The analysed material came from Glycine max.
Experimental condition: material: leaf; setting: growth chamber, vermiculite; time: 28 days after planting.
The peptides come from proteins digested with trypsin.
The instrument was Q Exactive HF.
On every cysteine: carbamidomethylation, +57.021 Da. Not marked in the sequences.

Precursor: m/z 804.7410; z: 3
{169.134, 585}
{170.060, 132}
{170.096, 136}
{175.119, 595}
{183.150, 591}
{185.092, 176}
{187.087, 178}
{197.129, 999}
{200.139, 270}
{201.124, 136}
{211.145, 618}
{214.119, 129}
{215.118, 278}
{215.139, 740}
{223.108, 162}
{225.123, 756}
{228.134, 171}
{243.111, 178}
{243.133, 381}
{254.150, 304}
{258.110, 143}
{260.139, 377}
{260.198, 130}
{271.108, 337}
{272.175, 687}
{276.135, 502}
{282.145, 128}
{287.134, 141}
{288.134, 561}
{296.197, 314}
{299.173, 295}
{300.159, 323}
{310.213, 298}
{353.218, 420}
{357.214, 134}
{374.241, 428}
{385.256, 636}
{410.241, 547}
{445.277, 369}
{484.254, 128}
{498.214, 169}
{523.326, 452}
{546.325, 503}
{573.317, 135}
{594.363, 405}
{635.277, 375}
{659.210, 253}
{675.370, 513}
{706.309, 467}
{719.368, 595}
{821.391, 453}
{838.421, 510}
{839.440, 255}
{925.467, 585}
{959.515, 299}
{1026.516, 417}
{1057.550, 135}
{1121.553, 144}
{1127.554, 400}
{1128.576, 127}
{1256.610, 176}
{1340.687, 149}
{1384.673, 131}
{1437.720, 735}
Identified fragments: y2 = 260.198, y3 = 374.241, y4 = 445.277, y5 = 546.325, y6 = 675.370, y7 = 838.421, y8 = 925.467, y9 = 1026.516, y10 = 1127.554, y11 = 1256.610, y12 = 1384.673, b2 = 288.134, b4 = 484.254, y3-NH3 = 357.214, y7-NH3 = 821.391, a2 = 260.139, internal TAN = 287.134, internal PVV = 296.197, internal NIA = 299.173, internal PVVN = 410.241, internal PVVNI = 523.326, internal PVVNIA = 594.363
Proposed peptides:
#1 WTPVVNIAFQETTSYETANIK (confidence 99%)
Modified residues: none
Molecular formula: C110H166N26O35
Theoretical neutral mass: 2411.2009 Da
Precursor mass error: +0.1 ppm
Matched intensity: 35%
Bonds covered: 13 of 20
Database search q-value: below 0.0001